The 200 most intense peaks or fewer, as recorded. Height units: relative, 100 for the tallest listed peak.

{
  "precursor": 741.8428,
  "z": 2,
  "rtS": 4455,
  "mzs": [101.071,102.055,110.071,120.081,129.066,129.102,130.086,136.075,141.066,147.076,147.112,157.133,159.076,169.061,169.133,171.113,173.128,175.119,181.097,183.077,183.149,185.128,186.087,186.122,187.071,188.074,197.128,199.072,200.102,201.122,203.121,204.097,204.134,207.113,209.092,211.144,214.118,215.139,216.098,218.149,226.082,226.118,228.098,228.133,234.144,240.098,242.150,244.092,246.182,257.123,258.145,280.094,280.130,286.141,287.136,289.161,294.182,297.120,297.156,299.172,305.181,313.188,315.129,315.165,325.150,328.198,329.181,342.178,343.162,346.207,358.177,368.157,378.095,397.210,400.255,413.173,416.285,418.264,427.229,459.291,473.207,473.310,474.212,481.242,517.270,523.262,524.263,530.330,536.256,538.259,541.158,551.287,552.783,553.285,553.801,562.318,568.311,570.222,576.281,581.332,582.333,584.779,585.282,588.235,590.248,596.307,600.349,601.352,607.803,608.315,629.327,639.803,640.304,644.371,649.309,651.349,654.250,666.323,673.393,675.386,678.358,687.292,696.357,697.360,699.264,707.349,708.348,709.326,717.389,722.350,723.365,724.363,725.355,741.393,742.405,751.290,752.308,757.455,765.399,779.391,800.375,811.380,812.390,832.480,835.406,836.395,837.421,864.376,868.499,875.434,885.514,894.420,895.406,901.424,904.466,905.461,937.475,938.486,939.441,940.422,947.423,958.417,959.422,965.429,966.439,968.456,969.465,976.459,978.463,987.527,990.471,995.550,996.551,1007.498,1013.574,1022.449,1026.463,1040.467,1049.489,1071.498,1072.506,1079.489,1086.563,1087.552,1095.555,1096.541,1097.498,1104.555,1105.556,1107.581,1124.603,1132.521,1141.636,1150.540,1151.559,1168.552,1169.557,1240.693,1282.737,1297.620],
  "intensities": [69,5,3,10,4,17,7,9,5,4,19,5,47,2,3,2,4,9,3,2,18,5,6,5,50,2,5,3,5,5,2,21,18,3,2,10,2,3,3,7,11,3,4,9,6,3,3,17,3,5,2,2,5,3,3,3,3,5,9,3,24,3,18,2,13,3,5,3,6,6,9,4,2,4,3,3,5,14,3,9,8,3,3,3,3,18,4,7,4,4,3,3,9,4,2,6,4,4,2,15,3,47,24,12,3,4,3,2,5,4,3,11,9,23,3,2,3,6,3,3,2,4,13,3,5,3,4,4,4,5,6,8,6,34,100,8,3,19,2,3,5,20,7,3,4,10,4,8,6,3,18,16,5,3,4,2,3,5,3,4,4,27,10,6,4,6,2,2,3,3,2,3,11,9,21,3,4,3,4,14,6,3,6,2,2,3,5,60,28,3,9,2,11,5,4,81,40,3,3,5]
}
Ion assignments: y1 +K at 147.11; y2 +G at 204.13; y3 +T at 305.18; y4 +L at 418.26; y5 +Y at 581.33; y6 +D at 696.36; y7 +D at 811.38; y8 +M[Oxidation] at 958.42; y9 +L at 1071.50; y9(2+) at 536.26; y10 +P at 1168.55; y10(2+) at 584.78; b2 +DA at 187.07; b3 +Q at 315.13; y1-H2O at 129.10; y1-NH3 at 130.09; y2-H2O at 186.12; y4-H2O at 400.26; y8-CH4SO at 894.42; y9-CH4SO at 1007.50; y10-CH4SO at 1104.56; y10-H2O at 1150.54; y10-CH4SO(2+) at 552.78; y11-H2O(2+) at 639.80; b2-H2O at 169.06; b3-H2O at 297.12; a2 at 159.08; a3 at 287.14; int(AQP) at 297.16; int(PLM[Oxidation]) at 358.18; int(M[Oxidation]DD) at 378.10; int(PLM[Oxidation]D) at 473.21; int(M[Oxidation]DDY) at 541.16; int(PLM[Oxidation]DD) at 588.24; int(PLM[Oxidation]DDY) at 751.29; imm. Q at 101.07; imm. Y at 136.08; b2 M+1 at 188.07; int(PLM[Oxidation]D) M+1 at 474.21; y10-CH4SO(2+) M+1 at 553.29; y5 M+1 at 582.33; y10(2+) M+1 at 585.28; y11-H2O(2+) M+1 at 640.30; y6 M+1 at 697.36; y7 M+1 at 812.39; y8 M+1 at 959.42; y9 M+1 at 1072.51; y10-CH4SO M+1 at 1105.56; y10 M+1 at 1169.56
Peptide: DAQPLM[Oxidation]DDYLTGK (0.99)
PTMs: oxidation on M6 | Calculated mass: 1481.6708 Da | Protein match: Haem-binding uptake Tiki superfamily ChaN domain-containing protein (VC_2004, Q9KQJ4) | Taxon: Vibrio cholerae | Stretches of unproven order: D1-A2

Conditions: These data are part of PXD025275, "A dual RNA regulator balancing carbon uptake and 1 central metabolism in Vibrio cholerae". Sample from Vibrio cholerae O1 biovar El Tor str. N16961. Experimental condition: material: cell lysate immunoprecipitate; genotype: wild type with SPA-tagged vcdP over-expression plasmid; treatment: anti-FLAG pull-down; medium: LB; time: mid-log phase. Proteolysis: trypsin. Fragmentation: HCD; instrument: Q Exactive Plus.